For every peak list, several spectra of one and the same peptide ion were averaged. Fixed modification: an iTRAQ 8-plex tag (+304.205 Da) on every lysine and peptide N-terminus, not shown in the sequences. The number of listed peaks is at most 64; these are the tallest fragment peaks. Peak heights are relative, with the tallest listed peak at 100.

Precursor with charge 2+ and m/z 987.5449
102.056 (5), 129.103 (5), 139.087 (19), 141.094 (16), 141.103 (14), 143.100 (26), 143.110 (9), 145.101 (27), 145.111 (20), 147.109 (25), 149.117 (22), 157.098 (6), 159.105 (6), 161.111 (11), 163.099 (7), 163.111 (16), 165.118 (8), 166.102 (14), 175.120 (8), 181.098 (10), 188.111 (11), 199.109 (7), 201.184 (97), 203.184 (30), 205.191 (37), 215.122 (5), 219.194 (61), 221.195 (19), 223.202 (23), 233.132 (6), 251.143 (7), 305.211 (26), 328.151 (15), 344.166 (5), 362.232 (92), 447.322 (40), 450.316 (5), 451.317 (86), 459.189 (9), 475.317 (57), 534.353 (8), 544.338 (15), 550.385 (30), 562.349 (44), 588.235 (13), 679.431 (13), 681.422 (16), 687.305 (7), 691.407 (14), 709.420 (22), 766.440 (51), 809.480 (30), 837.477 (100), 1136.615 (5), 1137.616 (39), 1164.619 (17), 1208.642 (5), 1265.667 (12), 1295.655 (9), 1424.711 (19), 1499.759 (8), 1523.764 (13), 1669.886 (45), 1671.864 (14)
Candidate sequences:
  GLSFGAPTEMEVK: 99%
PTMs: only the fixed ones; Molecular formula: C74[13C]14H144N20[15N]2O26S; Bonds covered: 10 of 12; Protein: Glutamate-1-semialdehyde 2,1-aminomutase (hemL, P23893); Order taken from the database: P7-E9
Peak annotations:
102.056 5 immonium E
129.103 5 ?
139.087 19 ?
141.094 16 ?
141.103 14 ?
143.100 26 ?
143.110 9 ?
145.101 27 ?
145.111 20 ?
147.109 25 ?
149.117 22 ?
157.098 6 ?
159.105 6 ?
161.111 11 ?
163.099 7 ?
163.111 16 ?
165.118 8 ?
166.102 14 ?
175.120 8 ?
181.098 10 int(PT-H2O)
188.111 11 ?
199.109 7 int(PT)
201.184 97 ?
203.184 30 ?
205.191 37 ?
215.122 5 ?
219.194 61 ?
221.195 19 ?
223.202 23 ?
233.132 6 ?
251.143 7 ?
305.211 26 intact tag
328.151 15 int(PTE)
344.166 5 ?
362.232 92 b(1)
447.322 40 a(2)
450.316 5 ?
451.317 86 y(1)
459.189 9 int(PTEM)
475.317 57 b(2)
534.353 8 a(3)
544.338 15 b(3)-H2O
550.385 30 y(2)
562.349 44 b(3)
588.235 13 int(PTEME)
679.431 13 y(3)
681.422 16 a(4)
687.305 7 int(PTEMEV)
691.407 14 b(4)-H2O
709.420 22 b(4)
766.440 51 b(5)
809.480 30 a(6)
837.477 100 b(6)
1136.615 5 a(9)
1137.616 39 y(7)
1164.619 17 b(9)
1208.642 5 y(8)
1265.667 12 y(9)
1295.655 9 b(10)
1424.711 19 b(11)
1499.759 8 y(11)
1523.764 13 b(12)
1669.886 45 ?
1671.864 14 ?

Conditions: The sample was prepared from Escherichia coli. Fragmentation = HCD.